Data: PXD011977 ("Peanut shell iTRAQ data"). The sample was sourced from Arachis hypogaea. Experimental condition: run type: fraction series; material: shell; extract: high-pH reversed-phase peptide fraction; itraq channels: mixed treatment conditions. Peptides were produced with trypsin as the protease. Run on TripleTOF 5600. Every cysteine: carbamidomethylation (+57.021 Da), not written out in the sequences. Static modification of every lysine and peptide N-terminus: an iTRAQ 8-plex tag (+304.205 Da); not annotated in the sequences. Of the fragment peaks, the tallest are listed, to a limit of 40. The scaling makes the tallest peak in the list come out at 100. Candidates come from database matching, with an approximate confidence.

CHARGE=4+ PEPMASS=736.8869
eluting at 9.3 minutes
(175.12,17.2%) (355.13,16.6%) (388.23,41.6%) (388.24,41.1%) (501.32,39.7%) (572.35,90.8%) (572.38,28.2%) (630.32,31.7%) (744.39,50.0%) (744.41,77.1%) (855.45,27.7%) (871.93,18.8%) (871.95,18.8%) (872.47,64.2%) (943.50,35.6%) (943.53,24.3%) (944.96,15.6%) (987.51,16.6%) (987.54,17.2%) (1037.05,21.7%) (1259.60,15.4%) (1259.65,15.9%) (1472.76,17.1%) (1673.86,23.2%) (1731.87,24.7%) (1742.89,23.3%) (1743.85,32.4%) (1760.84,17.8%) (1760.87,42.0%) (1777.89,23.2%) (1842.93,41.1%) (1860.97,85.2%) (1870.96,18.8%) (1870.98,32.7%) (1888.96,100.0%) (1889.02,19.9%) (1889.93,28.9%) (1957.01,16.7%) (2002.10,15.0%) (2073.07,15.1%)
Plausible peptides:
* RQEESEGRPTQASQLAQGDAIGVGR - strong, 90%
Mods: only the fixed ones
Molecular formula: C113[13C]7H202N41[15N]O44
Theoretical neutral mass: 2943.5065 Da
Explained intensity: 55%
Backbone bonds with an ion: 10 of 24
Protein match: Uncharacterized protein (Ahy_B06g083261, A0A444YPI8)
Location: 425-449
Order not shown by the fragments: R1-A12, G18-D19, G22-G24
Fragment ions: 1888.96 -> b14+; 572.35 -> y6+; 872.47 -> y9+; 744.39 -> y8+; 1760.87 -> b13+; 388.23 -> y4+; 501.32 -> y5+; 943.50 -> y10+; 1743.85 -> b13-NH3+; 630.32 -> b14+++; 1742.89 -> b13-H2O+; 1673.86 -> b12+; 1037.05 -> b16++; 871.95 -> b13-H2O++; 1870.96 -> b14-H2O+; 175.12 -> y1+; 1472.76 -> precursor++; 1259.65 -> b8-NH3+; 944.96 -> b14++; 2073.07 -> b16+